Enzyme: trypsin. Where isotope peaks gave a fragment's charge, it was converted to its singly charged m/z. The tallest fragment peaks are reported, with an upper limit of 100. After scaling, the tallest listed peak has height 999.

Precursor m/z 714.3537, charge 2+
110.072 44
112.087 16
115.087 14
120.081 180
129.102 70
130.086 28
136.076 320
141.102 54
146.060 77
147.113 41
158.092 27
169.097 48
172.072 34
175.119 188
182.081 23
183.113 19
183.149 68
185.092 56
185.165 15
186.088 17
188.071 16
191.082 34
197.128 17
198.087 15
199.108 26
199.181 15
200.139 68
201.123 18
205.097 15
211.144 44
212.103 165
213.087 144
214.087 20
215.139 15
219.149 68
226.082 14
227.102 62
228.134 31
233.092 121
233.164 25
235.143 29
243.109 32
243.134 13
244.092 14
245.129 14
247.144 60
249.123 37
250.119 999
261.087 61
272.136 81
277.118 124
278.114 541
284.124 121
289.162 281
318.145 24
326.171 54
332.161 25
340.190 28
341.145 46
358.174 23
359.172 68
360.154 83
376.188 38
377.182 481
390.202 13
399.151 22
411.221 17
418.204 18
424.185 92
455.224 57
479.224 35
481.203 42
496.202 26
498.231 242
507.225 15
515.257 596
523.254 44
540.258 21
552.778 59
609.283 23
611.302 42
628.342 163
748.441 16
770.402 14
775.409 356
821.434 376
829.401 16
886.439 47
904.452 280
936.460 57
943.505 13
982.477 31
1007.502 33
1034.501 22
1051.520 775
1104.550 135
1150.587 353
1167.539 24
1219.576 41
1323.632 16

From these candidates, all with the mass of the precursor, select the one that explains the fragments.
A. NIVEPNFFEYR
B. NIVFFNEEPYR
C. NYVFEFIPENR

Answer: C (NYVFEFIPENR). Matched b and y ions by option: 2 for A, 2 for B and 11 for C.

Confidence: 99%
Matched peaks:
- 112.087: R-NH3 immonium
- 120.081: F immonium
- 136.076: Y immonium
- 158.092: y1-NH3
- 175.119: y1
- 183.149: internal IP-CO
- 199.108: internal PE-CO
- 211.144: internal IP
- 219.149: internal VF-CO
- 226.082: internal EN-H2O
- 227.102: internal PE
- 244.092: internal EN
- 247.144: internal VF
- 249.123: internal FE-CO
- 250.119: a2
- 261.087: b2-NH3
- 272.136: y2-NH3
- 277.118: internal FE
- 278.114: b2
- 289.162: y2
- 341.145: internal PEN
- 358.174: internal VFE-H2O
- 359.172: b3-H2O
- 360.154: b3-NH3
- 376.188: internal VFE
- 377.182: b3
- 390.202: internal EFI
- 418.204: y3
- 424.185: internal FEF
- 498.231: y4-NH3
- 507.225: b4-NH3
- 515.257: y4
- 523.254: internal VFEF
- 628.342: y5
- 775.409: y6
- 886.439: y7-H2O
- 904.452: y7
- 1034.501: y8-NH3
- 1051.520: y8
- 1150.587: y9